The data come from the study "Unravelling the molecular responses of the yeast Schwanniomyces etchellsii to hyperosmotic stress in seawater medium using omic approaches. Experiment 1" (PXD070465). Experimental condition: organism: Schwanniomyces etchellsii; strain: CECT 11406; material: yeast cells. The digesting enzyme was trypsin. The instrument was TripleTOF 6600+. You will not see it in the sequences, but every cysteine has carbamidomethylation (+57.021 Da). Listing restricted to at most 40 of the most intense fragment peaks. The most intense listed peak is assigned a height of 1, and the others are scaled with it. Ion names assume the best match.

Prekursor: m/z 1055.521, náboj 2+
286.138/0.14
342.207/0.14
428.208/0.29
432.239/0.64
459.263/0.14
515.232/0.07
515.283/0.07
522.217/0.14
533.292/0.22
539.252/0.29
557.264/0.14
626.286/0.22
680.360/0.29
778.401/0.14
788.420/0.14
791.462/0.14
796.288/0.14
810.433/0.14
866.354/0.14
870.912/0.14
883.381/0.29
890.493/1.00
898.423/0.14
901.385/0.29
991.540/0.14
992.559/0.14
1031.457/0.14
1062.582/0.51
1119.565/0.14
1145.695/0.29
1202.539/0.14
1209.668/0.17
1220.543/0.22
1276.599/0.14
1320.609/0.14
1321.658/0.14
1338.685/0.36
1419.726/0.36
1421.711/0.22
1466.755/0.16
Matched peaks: {"432.239": "y4+", "533.292": "y5+", "680.360": "y6+", "890.493": "y8+", "991.540": "y9+", "1062.582": "y10+", "1209.668": "y11+", "1338.685": "y12+", "1466.755": "y13+", "428.208": "b4+", "557.264": "b5+", "901.385": "b8+", "1220.543": "b11+", "515.283": "y5-H2O+", "1321.658": "y12-NH3+", "539.252": "b5-H2O+", "626.286": "b6-H2O+", "883.381": "b8-H2O+", "1202.539": "b11-H2O+", "286.138": "int(TPS)", "459.263": "int(TPIF)"}
Rank 1: EGLQESQEFATPIFTPSTK
Match confidence: secure
Could also be: none
Modified residues: none | Chemical formula: C94H144N22O33 | Matched intensity: 65% | Cleavages seen: 11 of 18 | Residues the ladder does not order: E1-Q4, P12-I13, P16-K19